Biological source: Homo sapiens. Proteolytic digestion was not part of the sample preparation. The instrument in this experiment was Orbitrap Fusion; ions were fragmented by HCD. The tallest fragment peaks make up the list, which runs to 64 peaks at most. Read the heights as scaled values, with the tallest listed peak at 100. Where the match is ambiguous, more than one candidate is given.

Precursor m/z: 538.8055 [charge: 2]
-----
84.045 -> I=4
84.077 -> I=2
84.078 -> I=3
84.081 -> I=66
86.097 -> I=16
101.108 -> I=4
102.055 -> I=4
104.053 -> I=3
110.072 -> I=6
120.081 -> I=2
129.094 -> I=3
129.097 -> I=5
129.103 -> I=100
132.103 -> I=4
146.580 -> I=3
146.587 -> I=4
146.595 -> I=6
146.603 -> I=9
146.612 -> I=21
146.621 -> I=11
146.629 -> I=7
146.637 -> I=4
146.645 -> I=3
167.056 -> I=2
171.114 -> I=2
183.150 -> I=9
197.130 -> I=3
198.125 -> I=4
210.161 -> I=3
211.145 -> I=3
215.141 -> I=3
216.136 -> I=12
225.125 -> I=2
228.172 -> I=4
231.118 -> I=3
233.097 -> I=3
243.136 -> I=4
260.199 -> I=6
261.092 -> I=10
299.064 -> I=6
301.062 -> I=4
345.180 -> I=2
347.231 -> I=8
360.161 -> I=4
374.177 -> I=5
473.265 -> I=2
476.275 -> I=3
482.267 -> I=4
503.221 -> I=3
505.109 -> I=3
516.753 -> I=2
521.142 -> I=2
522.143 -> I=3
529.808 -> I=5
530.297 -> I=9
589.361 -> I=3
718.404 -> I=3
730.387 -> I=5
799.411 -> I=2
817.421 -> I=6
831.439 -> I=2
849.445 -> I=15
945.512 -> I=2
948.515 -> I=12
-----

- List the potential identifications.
  1) KVMELESKL (99%)

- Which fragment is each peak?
  132.103 [y(1) +L], 260.199 [y(2) +K], 347.231 [y(3) +S], 476.275 [y(4) +E], 589.361 [y(5) +L], 718.404 [y(6) +E], 849.445 [y(7) +M], 948.515 [y(8) +V], 228.172 [b(2) +KV], 730.387 [b(6)], 817.421 [b(7) +S], 945.512 [b(8) +K], 473.265 [b(8)++], 831.439 [y(7)-H2O], 210.161 [b(2)-H2O], 211.145 [b(2)-NH3], 799.411 [b(7)-H2O], 101.108 [a(1)], 529.808 [parent-H2O++], 530.297 [parent-NH3++], 345.180 [internal-ESK], 360.161 [internal-VME], 374.177 [internal-MEL], 503.221 [internal-MELE], 84.045 [imm E-H2O], 84.081 [imm K-NH3], 86.097 [imm L/I], 102.055 [imm E], 104.053 [imm M]

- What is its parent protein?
  Platelet-activating factor acetylhydrolase IB subunit beta (PAFAH1B1, P43034), residues 64 to 72.

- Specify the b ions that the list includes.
  b2, b6, b7 and b8.